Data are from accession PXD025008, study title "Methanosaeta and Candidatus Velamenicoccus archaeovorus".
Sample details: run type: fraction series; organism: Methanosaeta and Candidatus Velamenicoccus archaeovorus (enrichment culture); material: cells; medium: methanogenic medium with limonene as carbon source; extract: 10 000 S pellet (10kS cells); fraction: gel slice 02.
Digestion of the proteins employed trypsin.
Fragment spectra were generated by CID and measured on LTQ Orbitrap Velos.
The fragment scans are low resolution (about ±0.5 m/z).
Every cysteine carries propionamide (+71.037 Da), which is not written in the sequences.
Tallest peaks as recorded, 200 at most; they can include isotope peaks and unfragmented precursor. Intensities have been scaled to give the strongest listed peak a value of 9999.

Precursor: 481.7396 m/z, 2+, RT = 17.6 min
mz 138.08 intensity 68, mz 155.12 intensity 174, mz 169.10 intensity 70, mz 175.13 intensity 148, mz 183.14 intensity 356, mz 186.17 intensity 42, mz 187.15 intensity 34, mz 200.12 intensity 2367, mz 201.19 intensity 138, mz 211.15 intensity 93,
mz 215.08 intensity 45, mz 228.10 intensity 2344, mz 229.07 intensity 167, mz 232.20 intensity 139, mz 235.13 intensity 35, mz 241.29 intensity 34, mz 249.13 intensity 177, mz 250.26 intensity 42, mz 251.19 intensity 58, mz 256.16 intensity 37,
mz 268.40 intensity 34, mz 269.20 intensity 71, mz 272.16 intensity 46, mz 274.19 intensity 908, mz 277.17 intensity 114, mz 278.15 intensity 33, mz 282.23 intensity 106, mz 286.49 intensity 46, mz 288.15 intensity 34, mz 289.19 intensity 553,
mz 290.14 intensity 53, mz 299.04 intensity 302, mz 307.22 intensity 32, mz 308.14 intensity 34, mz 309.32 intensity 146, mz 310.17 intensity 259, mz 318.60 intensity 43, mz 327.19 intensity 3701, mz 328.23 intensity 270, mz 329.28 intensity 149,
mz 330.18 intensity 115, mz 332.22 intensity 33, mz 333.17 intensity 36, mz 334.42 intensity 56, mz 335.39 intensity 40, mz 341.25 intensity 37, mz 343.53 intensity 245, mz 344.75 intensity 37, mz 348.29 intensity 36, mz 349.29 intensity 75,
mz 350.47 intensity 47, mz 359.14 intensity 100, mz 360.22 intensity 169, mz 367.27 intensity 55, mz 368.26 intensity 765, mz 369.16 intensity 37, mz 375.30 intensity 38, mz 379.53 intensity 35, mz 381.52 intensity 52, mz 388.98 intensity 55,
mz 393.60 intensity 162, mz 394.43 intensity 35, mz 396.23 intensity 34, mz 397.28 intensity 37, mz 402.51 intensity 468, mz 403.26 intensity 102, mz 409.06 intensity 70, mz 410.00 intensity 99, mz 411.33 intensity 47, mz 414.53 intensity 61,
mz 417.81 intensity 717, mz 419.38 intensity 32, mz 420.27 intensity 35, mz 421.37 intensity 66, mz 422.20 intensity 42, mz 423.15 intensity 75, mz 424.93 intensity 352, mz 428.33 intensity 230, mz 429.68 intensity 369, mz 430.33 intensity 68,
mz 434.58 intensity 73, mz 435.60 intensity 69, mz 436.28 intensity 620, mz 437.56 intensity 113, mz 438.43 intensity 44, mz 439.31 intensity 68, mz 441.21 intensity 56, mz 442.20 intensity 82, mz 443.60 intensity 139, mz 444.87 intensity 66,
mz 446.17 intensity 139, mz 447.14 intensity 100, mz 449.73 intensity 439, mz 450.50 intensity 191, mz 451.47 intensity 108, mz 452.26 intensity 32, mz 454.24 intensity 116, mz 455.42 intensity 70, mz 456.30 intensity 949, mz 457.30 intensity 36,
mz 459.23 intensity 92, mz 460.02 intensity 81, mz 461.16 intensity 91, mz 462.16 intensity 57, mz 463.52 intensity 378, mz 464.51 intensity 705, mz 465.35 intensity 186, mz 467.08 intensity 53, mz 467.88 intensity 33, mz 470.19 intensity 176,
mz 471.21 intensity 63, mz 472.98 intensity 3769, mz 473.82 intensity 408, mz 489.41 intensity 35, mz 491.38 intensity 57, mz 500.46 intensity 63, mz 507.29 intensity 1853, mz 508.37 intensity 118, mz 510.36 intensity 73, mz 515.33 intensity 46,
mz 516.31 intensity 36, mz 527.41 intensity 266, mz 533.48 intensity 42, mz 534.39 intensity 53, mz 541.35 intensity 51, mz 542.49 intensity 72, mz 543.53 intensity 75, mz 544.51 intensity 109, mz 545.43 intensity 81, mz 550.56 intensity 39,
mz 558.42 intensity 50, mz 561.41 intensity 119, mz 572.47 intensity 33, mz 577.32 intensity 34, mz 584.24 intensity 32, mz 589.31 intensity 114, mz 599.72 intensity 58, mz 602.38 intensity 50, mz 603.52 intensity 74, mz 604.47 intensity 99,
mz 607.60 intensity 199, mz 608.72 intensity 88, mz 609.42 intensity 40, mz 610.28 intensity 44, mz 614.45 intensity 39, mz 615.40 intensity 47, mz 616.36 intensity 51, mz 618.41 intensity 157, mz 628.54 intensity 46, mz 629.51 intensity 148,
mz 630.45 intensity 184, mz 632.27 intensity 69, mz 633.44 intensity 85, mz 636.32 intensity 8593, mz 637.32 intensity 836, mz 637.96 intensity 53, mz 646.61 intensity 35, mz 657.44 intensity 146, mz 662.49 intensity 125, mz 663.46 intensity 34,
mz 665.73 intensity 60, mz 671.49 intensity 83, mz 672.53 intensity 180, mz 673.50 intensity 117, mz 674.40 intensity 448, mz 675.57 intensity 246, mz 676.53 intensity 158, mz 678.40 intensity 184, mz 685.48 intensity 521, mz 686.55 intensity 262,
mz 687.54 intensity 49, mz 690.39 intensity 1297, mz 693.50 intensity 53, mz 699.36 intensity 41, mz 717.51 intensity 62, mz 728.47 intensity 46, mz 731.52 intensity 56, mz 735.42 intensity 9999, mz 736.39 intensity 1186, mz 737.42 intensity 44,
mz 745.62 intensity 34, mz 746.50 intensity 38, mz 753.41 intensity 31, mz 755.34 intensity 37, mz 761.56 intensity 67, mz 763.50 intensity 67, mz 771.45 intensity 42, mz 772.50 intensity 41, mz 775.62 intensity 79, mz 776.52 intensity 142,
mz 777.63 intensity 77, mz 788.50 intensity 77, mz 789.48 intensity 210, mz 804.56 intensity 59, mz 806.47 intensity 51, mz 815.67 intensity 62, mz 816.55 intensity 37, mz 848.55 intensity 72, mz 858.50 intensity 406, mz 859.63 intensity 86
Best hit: NLVEAM(ox)GGR
Confidence: 99%
Alternatives: none close
Modified residues: oxidation on M6 | Monoisotopic mass: 961.4651 Da | Mass error: -0.5 ppm | Bonds covered: 6 of 8 | Observed mass: 961.465 Da | Order taken from the database: G7-R9
Matched peaks:
289.19: y3
436.28: y4
507.29: y5
636.32: y6
735.42: y7
368.26: y7^2+
424.93: y8^2+
228.10: b2
327.19: b3
456.30: b4
527.41: b5
674.40: b6
310.17: b3-NH3
200.12: a2
428.33: a4
472.98: precursor-H2O^2+
457.30: b4 iso1
508.37: y5 iso1
637.32: y6 iso1
675.57: b6 iso1
736.39: y7 iso1